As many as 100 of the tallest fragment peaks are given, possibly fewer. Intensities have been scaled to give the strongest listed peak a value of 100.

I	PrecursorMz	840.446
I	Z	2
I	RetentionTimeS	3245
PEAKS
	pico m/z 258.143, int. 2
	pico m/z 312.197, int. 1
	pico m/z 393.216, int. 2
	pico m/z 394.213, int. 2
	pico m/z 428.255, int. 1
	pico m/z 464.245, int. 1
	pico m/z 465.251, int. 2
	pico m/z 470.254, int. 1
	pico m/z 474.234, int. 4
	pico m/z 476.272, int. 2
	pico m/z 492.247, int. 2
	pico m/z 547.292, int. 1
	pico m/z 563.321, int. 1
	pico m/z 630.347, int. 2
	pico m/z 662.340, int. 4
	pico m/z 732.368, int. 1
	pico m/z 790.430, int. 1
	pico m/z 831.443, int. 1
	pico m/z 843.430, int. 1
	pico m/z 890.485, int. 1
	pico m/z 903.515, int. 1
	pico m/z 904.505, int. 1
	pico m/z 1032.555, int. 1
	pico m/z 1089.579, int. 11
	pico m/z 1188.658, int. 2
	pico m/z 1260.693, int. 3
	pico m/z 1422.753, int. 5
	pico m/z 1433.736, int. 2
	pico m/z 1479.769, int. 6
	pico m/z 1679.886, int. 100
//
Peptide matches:
- SLGYAVGEIKGEDLTK	50%
- SLGYAVGELKGEDLTK	50%
Neutral mass: 1678.877 Da
What each peak is (best match): 258.143 -> b3, 474.234 -> b5-H2O, 476.272 -> y4, 492.247 -> b5, 630.347 -> y12++, 662.340 -> y6, 790.430 -> y7, 831.443 -> precursor-H2O++, 903.515 -> y8, 1032.555 -> y9, 1089.579 -> y10, 1188.658 -> y11, 1422.753 -> y13, 1479.769 -> y14, 1679.886 -> precursor

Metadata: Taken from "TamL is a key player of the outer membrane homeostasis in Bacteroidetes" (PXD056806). Source organism: Flavobacterium johnsoniae. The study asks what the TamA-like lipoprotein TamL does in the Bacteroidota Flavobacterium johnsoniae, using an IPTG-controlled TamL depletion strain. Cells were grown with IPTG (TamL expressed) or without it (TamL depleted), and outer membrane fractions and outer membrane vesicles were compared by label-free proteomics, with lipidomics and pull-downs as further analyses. Digestion: trypsin. Analysis was carried out on timsTOF Pro.